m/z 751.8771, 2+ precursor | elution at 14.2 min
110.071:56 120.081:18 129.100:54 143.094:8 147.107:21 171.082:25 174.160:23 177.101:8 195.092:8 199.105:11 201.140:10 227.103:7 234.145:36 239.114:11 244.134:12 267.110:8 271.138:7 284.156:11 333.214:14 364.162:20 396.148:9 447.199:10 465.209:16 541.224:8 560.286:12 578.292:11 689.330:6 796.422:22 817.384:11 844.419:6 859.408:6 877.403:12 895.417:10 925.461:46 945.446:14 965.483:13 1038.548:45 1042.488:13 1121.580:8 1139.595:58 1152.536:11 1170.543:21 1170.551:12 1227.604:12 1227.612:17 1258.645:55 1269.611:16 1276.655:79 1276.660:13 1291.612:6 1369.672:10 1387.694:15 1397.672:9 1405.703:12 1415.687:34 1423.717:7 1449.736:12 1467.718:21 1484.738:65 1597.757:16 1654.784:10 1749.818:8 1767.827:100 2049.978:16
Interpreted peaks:
234.145: y2
333.214: y3
796.422: y7
925.461: y8
1038.548: y9
1139.595: y10
1276.655: y11
1405.703: y12
227.103: b2
364.162: b3
465.209: b4
578.292: b5
895.417: b8
1042.488: b9
1170.543: b10
1269.611: b11
1121.580: y10-H2O
1258.645: y11-H2O
1387.694: y12-H2O
447.199: b4-H2O
560.286: b5-H2O
689.330: b6-H2O
877.403: b8-H2O
1152.536: b10-H2O
239.114: internal-HT
267.110: internal-EH
110.071: H immonium
120.081: F immonium
Likeliest peptide: PEHTIESTFQVSK
Estimated probability: 0.99
Mods: none; Elemental formula: C66H103N17O23; Monoisotopic mass: 1501.7413 Da; Precursor mass error: -1.1 ppm; Measured neutral mass: 1501.740 Da; Stretches of unproven order: S7-T8, S12-K13

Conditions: Proteins were proteolysed with trypsin.